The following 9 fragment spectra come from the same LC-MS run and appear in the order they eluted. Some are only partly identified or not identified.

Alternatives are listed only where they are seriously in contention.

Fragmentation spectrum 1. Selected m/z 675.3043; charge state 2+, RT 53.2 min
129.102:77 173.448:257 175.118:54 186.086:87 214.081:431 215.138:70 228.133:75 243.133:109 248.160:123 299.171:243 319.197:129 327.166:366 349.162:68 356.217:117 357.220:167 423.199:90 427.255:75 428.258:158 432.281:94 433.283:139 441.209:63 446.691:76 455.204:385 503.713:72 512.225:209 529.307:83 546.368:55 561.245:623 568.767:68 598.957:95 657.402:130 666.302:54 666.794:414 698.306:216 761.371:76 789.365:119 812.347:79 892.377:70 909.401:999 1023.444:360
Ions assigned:
  175.118 y1 +R
  561.245 y4 +PC[+58.0055]Q
  698.306 y5 +H
  812.347 y6 +N
  909.401 y7 +P
  455.204 y7^2
  1023.444 y8 +N
  512.225 y8^2
  568.767 y9^2 +L
  214.081 b2 +[+27.9949]-NA
  327.166 b3 +L
  441.209 b4 +N
  789.365 b7 +PNH
  892.377 y7-NH3
  446.691 y7-NH3^2
  503.713 y8-NH3^2
  423.199 b4-H2O
  186.086 a2
  299.171 a3
  761.371 a7
  666.302 parent-H2O^2
  666.794 parent-NH3^2
  228.133 LN internal
  349.162 PNH internal
Suggested sequence: [+27.9949]-NALNPNHPC[+58.0055]QR
Confidence: less likely, 35%
Precursor neutral mass: 1348.594 Da

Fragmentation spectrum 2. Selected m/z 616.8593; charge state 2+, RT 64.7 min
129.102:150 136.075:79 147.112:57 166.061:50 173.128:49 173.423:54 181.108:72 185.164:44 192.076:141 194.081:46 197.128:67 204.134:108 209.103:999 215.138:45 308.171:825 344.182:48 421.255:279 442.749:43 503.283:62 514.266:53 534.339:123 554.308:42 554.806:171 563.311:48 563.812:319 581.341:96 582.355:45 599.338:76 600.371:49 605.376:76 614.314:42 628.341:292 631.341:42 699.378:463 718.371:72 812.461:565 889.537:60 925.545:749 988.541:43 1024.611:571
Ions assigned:
  344.182 y3 +PID
  628.341 y6 +GAR
  699.378 y7 +A
  812.461 y8 +L
  925.545 y9 +I
  1024.611 y10 +V
  581.341 y11^2 +H
  209.103 b2 +AH
  308.171 b3 +V
  421.255 b4 +I
  534.339 b5 +L
  605.376 b6 +A
  889.537 b9 +GAR
  181.108 a2
Suggested sequence: AHVILAGARPID
Confidence: almost certain, 99%
Chemical formula: C55H93N17O15; Monoisotopic mass: 1231.7037 Da; Precursor error: +0.3 ppm; Bond coverage: 7 of 11; Species: Enterocloster citroniae; Precursor neutral mass: 1231.704 Da

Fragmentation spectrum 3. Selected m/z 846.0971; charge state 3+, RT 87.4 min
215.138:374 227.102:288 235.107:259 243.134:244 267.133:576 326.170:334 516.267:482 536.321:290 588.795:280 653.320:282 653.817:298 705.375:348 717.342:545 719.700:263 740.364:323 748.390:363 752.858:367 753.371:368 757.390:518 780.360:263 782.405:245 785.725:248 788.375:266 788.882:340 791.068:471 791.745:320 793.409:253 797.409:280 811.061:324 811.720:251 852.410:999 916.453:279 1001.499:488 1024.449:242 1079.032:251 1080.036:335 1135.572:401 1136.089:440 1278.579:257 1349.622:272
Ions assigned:
  267.133 y2 +TF
  705.375 y6
  536.321 b4
  588.795 b10^2
  653.320 b11^2 +E
  717.342 b12^2 +Q
  752.858 b13^2 +A
  788.375 b14^2 +A
  852.410 b15^2 +Q
  916.453 b16^2 +K
  1079.032 b19^2 +PEV
  1135.572 b20^2 +L
  326.170 PEV internal
  653.817 b11^2+i
  788.882 b14^2+i
Suggested sequence: K[Carboxymethyl]LHVYAGPDHEQAAQKPEVLTF
Confidence: less likely, 35%
Precursor neutral mass: 2535.269 Da

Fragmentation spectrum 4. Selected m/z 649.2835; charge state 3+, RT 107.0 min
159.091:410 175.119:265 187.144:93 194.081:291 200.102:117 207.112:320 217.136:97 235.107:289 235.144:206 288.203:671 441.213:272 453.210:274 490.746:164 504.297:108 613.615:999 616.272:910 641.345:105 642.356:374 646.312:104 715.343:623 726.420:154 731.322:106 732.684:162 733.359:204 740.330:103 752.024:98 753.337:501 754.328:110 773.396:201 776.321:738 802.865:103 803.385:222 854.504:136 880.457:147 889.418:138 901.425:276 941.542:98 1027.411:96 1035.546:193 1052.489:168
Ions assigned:
  175.119 y1 +R
  453.210 y3 +YD
  616.272 y4 +Y
  715.343 y5 +V
  901.425 y6 +W
  200.102 b2 +AQ
  754.328 b7-H2O
  1027.411 b10-H2O
  159.091 imm W
Suggested sequence: AQGWAEEDGTWVYYDR
Confidence: highly likely, 90%
Chemical formula: C88H116N22O29; Monoisotopic mass: 1944.8279 Da; Precursor error: +0.4 ppm; Bond coverage: 6 of 15; Precursor neutral mass: 1944.829 Da

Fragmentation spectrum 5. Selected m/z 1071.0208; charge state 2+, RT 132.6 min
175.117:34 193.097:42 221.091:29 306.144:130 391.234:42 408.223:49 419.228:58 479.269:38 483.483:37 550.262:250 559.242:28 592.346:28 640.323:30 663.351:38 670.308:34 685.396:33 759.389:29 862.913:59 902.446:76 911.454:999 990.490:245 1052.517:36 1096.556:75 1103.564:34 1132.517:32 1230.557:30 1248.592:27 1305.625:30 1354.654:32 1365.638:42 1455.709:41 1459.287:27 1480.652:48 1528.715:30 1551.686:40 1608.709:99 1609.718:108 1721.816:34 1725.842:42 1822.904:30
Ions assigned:
  175.117 y1 +R
  550.262 y4 +PYD
  663.351 y5 +I
  990.490 y8 +PTE
  1103.564 y9 +L
  1365.638 y11 +C[+58.0055]T
  1480.652 y12 +D
  1551.686 y13 +A
  1608.709 y14 +G
  1721.816 y15 +L
  306.144 b3 +TGF
  419.228 b4 +I
  1132.517 b11-H2O
  391.234 a4
  1609.718 y14+i
Suggested sequence: TGFILGADC[+58.0055]TLPTEIPYDR selected as M+1
Confidence: highly likely, 90%
Species: Enterocloster citroniae; Precursor neutral mass: 2140.027 Da (M+1 peak)

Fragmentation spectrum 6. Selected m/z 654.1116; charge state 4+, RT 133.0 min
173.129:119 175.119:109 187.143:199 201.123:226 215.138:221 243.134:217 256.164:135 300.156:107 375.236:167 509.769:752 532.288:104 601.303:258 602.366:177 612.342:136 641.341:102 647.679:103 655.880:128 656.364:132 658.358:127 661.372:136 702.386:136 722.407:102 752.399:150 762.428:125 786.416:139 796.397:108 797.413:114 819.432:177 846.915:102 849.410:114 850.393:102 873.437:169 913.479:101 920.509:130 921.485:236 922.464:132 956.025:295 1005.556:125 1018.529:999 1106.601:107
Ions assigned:
  175.119 y1 +R
  375.236 y3 +VT
  602.366 y5 +NL
  921.485 y8 +GDF
  1018.529 y9 +P
  509.769 y9^2
  920.509 y17^2
  956.025 y18^2 +A
  1005.556 y19^2 +V
  786.416 y22^3 +EFA
  256.164 b3 +AAL
  702.386 b7
  913.479 b10-H2O
  173.129 VT-CO internal
  187.143 TI-CO internal
  201.123 VT internal
  215.138 TI internal
  243.134 LE internal
Suggested sequence: AALEFAVAASALKHTIPGDFNLVTR selected as M+1
Confidence: highly likely, 90%
Chemical formula: C119H190N32O34; Monoisotopic mass: 2611.4122 Da; Bond coverage: 9 of 24; Species: Enterocloster hominis; Precursor neutral mass: 2612.417 Da (M+1 peak)

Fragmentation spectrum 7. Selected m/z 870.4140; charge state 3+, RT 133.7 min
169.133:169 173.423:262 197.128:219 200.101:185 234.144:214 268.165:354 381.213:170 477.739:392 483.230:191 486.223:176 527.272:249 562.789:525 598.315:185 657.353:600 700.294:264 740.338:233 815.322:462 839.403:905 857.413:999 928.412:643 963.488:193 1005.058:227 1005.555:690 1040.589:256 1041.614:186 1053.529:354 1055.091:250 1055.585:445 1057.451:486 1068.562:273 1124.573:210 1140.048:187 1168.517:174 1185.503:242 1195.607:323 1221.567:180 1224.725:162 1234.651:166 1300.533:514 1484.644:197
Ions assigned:
  234.144 y2 +SK
  381.213 y3 +F
  700.294 y6 +C[+58.0055]SA
  815.322 y7 +D
  928.412 y8 +I
  1057.451 y9 +E
  1185.503 y10 +Q
  1300.533 y11 +D
  1484.644 y13 +AL
  857.413 b8
  477.739 b9^2 +P
  1053.529 b10 +V
  527.272 b10^2
  1124.573 b11 +A
  562.789 b11^2
  1195.607 b12 +A
  598.315 b12^2
  740.338 b7-H2O
  839.403 b8-H2O
  169.133 VP-CO internal
  197.128 VP internal
  268.165 PVA internal
Suggested sequence: DGVHTFTVPVAALDQEIDC[+58.0055]SAFSK selected as M+1
Confidence: highly likely, 90%
Precursor neutral mass: 2608.220 Da (M+1 peak)

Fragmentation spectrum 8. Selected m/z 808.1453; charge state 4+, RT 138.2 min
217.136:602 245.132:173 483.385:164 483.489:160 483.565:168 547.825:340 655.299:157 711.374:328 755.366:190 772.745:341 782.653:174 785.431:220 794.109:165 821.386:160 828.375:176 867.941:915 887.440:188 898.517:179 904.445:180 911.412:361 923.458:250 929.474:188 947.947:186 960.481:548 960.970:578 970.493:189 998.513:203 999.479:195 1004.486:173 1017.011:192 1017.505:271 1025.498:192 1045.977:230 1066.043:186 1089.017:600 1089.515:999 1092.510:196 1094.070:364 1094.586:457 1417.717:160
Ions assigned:
  711.374 y11^2
  867.941 y14^2 +PSE
  960.481 y16^2 +GQ
  1017.011 y17^2 +L
  1094.070 y19^2 +GP
  785.431 y6-H2O
  923.458 y15-NH3^2
  1017.505 y17^2+i
Suggested sequence: AGDYFQDFVGPLGQPSEFVKEDLEEVK[Carboxymethyl]K
Confidence: less likely, 20%
Other contenders: AGDYFQDFVGPLGQPSEFVK[Carboxymethyl]EDLEEVKK (less likely, 15%)
Precursor neutral mass: 3228.552 Da

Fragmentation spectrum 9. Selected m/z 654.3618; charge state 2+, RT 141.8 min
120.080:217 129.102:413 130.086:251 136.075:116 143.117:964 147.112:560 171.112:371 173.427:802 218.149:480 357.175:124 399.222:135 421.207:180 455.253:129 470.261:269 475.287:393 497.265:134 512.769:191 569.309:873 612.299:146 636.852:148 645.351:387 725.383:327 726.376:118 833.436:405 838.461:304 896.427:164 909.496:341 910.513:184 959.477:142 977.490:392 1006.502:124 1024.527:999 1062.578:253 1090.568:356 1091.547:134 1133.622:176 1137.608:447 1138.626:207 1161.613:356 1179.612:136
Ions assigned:
  147.112 y1 +K
  218.149 y2 +A
  475.287 y5 +GSI
  612.299 y6 +D[Cation:Na]
  725.383 y7 +L
  838.461 y8 +I
  909.496 y9 +A
  455.253 y9^2
  1024.527 y10 +D
  512.769 y10^2
  1137.608 y11 +I
  569.309 y11^2
  171.112 b2 +GI
  399.222 b4 +ID
  470.261 b5 +A
  833.436 b8 +ILD[Cation:Na]
  977.490 b10 +GS
  1090.568 b11 +I
  1161.613 b12 +A
  129.102 y1-H2O
  130.086 y1-NH3
  1006.502 y10-H2O
  959.477 b10-H2O
  143.117 a2
  1062.578 a11
  1133.622 a12
  645.351 parent-H2O^2
  421.207 ILD[Cation:Na]G internal
Suggested sequence: GIIDAILDGSIAK and a sodium ion in place of a proton (+21.982 Da), position not fixed by the fragments
Confidence: highly likely, 90%
Precursor neutral mass: 1306.709 Da

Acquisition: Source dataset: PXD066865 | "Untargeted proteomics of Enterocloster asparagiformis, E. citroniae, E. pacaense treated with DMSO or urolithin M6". The sample: material: cell lysate; treatment: vehicle (DMSO); time: 4 h. Peptides were produced with trypsin as the protease. For these measurements the instrument was Orbitrap Fusion.